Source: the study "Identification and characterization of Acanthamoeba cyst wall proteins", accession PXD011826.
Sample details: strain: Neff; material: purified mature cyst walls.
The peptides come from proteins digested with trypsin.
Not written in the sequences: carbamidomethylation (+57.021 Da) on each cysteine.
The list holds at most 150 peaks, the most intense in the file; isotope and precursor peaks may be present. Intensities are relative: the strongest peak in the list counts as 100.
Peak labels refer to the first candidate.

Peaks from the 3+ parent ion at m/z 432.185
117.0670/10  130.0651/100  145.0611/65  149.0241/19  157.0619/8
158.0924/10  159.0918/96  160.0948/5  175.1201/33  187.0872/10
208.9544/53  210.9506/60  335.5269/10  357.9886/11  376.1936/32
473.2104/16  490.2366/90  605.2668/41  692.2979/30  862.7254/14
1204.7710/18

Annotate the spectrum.
- a2, 117.0670
- b2, 145.0611
- y1-NH3, 158.0924
- imm. W, 159.0918
- imm. W iso1, 160.0948
- y1, 175.1201
- y3, 376.1936
- y4-NH3, 473.2104
- y4, 490.2366
- y5, 605.2668
- y6, 692.2979

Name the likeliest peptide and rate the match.
SGAGGSWSDNSNR (secure, 99%)

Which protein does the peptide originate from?
Carbohydrate binding domain cbm49 protein (ACA1_377670, L8GSU2), residues 181 to 193.

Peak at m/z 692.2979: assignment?
The peak at m/z 692.2979 belongs to y6, i.e. the last 6 residues (SDNSNR), charge 1+.

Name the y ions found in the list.
y1, y3, y4, y5 and y6.

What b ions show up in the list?
b2.